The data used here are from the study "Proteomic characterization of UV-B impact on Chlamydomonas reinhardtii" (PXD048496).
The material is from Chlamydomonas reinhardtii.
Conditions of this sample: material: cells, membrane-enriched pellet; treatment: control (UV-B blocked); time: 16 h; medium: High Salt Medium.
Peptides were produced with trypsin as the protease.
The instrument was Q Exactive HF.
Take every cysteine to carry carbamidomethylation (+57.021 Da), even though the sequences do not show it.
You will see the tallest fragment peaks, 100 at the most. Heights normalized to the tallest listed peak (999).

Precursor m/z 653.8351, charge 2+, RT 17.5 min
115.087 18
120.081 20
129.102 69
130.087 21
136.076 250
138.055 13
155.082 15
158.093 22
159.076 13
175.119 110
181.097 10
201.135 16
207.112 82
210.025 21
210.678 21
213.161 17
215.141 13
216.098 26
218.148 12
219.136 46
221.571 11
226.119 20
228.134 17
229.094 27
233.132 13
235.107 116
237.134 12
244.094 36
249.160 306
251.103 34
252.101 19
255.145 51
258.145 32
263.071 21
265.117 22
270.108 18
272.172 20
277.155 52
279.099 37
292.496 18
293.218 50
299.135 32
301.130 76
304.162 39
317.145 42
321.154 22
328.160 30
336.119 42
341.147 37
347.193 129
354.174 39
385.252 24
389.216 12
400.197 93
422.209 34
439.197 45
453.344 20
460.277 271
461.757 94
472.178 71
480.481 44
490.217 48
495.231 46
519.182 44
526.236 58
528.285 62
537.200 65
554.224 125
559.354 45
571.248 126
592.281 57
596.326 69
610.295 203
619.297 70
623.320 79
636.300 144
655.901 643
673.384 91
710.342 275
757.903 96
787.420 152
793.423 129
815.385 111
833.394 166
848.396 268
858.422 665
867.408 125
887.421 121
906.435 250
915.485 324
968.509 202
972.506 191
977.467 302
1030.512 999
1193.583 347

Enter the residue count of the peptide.
12 residues in total.

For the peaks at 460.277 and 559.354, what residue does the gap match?
That is a gap of 99.077, so it matches valine (V) (residue mass 99.068).

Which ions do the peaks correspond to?
- 347.193: y3 +AEK
- 460.277: y4 +I
- 559.354: y5 +V
- 673.384: y6 +N
- 787.420: y7 +N
- 915.485: y9 +GA
- 1030.512: y10 +D
- 1193.583: y11 +Y
- 277.155: b2 +LY
- 129.102: y1-H2O
- 130.087: y1-NH3
- 258.145: y2-H2O
- 249.160: a2
- 244.094: internal-DGA
- 328.160: internal-NNV
- 336.119: internal-YDG
- 136.076: imm(Y)

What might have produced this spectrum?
{"LYDGANNVIAEK": "99%"}